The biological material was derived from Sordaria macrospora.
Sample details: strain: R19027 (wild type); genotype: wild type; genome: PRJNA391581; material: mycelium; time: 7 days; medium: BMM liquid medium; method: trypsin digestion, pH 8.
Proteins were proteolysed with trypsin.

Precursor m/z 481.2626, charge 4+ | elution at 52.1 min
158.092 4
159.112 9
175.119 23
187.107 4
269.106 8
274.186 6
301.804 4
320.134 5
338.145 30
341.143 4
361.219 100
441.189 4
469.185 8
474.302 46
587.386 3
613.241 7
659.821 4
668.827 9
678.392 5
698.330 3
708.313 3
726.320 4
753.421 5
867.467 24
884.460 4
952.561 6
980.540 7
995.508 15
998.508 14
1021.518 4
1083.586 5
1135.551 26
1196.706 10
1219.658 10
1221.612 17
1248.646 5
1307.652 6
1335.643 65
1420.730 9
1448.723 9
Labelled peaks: 158.092 -> y1-NH3+, 159.112 -> internal SV-CO, 175.119 -> y1+, 187.107 -> internal SV, 269.106 -> internal HM, 274.186 -> y2+, 320.134 -> b3-H2O+, 338.145 -> b3+, 341.143 -> internal PEN, 361.219 -> y3+, 441.189 -> a4+, 469.185 -> b4+, 474.302 -> y4+, 587.386 -> y5+, 613.241 -> b6+, 698.330 -> a7+, 708.313 -> b7-H2O+, 726.320 -> b7+, 995.508 -> b9+, 1196.706 -> y10+, 1221.612 -> b11+, 1307.652 -> a12+, 1335.643 -> b12+, 1420.730 -> a13+, 1448.723 -> b13+
Proposed peptide: AEHMGSLLRPENLLSVR 99%
Modifications: none | Molecular formula: C82H140N26O25S | Cleavages seen: 11 of 16 | From protein: Cobalamin-independent methionine synthase MetE C-terminal/archaeal domain-containing protein (SMACR_00024, A0A8S8ZJT1) | Residues: 6-22 | Stretches of unproven order: A1-H3, G5-S6, L8-R9, P10-E11